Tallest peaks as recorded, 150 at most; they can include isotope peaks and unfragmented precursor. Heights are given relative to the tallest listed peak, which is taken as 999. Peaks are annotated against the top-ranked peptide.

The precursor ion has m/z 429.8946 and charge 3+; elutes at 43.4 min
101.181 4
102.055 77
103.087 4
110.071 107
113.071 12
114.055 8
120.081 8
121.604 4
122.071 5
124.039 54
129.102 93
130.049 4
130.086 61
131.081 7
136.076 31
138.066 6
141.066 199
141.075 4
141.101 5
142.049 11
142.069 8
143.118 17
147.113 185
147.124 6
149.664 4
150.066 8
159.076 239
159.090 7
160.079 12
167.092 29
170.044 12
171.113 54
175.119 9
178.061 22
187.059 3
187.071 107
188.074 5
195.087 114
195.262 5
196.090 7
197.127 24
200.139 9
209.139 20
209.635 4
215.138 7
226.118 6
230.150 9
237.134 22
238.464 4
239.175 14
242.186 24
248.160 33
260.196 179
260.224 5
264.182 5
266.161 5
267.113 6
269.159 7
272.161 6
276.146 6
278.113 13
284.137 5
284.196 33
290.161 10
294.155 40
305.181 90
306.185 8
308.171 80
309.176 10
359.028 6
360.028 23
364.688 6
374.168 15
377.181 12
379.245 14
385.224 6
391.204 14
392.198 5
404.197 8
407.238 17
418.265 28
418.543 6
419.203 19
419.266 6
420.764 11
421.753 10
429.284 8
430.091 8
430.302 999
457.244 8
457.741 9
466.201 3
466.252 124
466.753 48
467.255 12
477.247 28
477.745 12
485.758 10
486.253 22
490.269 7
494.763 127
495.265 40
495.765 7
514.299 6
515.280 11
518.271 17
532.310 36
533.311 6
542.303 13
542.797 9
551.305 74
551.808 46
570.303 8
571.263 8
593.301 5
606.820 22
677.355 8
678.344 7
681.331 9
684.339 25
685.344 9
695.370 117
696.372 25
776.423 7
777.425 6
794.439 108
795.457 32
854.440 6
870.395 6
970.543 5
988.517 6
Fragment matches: 147.11 -> y1; 248.16 -> y2; 305.18 -> y3; 418.27 -> y4; 209.64 -> y4++; 532.31 -> y5; 695.37 -> y6; 794.44 -> y7; 466.25 -> y8++; 988.52 -> y9; 494.76 -> y9++; 551.31 -> y10++; 187.07 -> b2; 593.30 -> b6; 129.10 -> y1-H2O; 130.09 -> y1-NH3; 230.15 -> y2-H2O; 514.30 -> y5-H2O; 515.28 -> y5-NH3; 677.36 -> y6-H2O; 678.34 -> y6-NH3; 776.42 -> y7-H2O; 457.24 -> y8-H2O++; 457.74 -> y8-NH3++; 485.76 -> y9-H2O++; 486.25 -> y9-NH3++; 542.30 -> y10-H2O++; 542.80 -> y10-NH3++; 606.82 -> y11-H2O++; 159.08 -> a2; 272.16 -> a3; 143.12 -> int(IG-CO); 167.09 -> int(GH-CO); 171.11 -> int(IG); 195.09 -> int(GH); 209.14 -> int(HV-CO); 237.13 -> int(HV); 278.11 -> int(YN); 294.16 -> int(GHV); 308.17 -> int(IGH); 377.18 -> int(VYN); 407.24 -> int(IGHV); 102.06 -> imm E; 110.07 -> imm H; 136.08 -> imm Y; 160.08 -> a2 isotope; 188.07 -> b2 isotope; 196.09 -> int(GH) isotope; 306.19 -> y3 isotope; 309.18 -> int(IGH) isotope; 419.27 -> y4 isotope; 466.75 -> y8++ isotope; 467.26 -> y8++ 2nd isotope; 495.27 -> y9++ isotope; 495.77 -> y9++ 2nd isotope; 533.31 -> y5 isotope; 551.81 -> y10++ isotope; 696.37 -> y6 isotope; 777.43 -> y7-H2O isotope
Best candidate: GEIGHVYNIGTK, probability 0.99
Calculated monoisotopic mass: 1286.6619 Da
Precursor mass error: +0.1 ppm
Bonds covered: 10 of 11
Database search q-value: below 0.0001
From protein: UDP-glucose 4,6-dehydratase (AXG93_4666s1170, A0A176W4M3)
Protein positions: 247-258
Organism: Marchantia polymorpha
Neutral mass: 1286.662 Da
Order not fixed by the main ion series: G1-E2

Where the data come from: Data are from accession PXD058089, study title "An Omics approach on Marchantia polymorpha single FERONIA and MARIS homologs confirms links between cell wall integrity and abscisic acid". The analysed material came from Marchantia polymorpha. Sample details: run type: fraction series; material: thallus with rhizoids; pooled conditions: Tak-1, Tak-2, Mpfer-1, Mpmri-1; extract: strong cation exchange fractionation; fraction: SCX fraction 8. Proteins were digested with trypsin. Instrument used: Q Exactive Plus. Fragmentation used: HCD.